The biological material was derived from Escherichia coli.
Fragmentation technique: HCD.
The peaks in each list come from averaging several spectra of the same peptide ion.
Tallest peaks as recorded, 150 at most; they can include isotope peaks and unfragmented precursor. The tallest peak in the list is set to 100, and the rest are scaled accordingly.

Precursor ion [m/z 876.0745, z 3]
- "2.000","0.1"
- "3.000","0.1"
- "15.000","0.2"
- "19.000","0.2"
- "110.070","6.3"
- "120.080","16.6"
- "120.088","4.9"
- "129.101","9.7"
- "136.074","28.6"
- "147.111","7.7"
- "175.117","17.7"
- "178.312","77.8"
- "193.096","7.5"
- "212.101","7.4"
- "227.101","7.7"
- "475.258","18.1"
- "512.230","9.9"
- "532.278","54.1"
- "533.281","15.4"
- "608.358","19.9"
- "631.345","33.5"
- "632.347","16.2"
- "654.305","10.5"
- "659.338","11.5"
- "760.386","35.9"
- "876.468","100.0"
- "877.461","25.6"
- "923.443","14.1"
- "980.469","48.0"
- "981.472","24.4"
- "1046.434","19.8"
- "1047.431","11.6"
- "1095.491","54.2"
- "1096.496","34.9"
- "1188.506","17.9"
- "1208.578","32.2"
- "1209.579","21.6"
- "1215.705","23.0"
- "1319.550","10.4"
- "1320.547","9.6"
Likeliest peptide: AAPEN[Deamidated]AVANAYDMVIN[Deamidated]GYEVGGGSVR (fair, 80%); alternatively AAPENAVAN[Deamidated]AYDMVIN[Deamidated]GYEVGGGSVR (speculative, 5%)
Taxon: Escherichia coli
Ions assigned (top candidate): 175.117 [y1]; 475.258 [y5]; 532.278 [y6]; 631.345 [y7]; 760.386 [y8]; 923.443 [y9]; 980.469 [y10]; 1095.491 [y11]; 1208.578 [y12]; 654.305 [b7]; 1188.506 [b12]; 1319.550 [b13]; 227.101 [PE internal]; 512.230 [PEN[Deamidated]AV internal]; 136.074 [immonium Y]; 533.281 [y6+i]; 632.347 [y7+i]; 981.472 [y10+i]; 1096.496 [y11+i]; 1209.579 [y12+i]; 1320.547 [b13+i]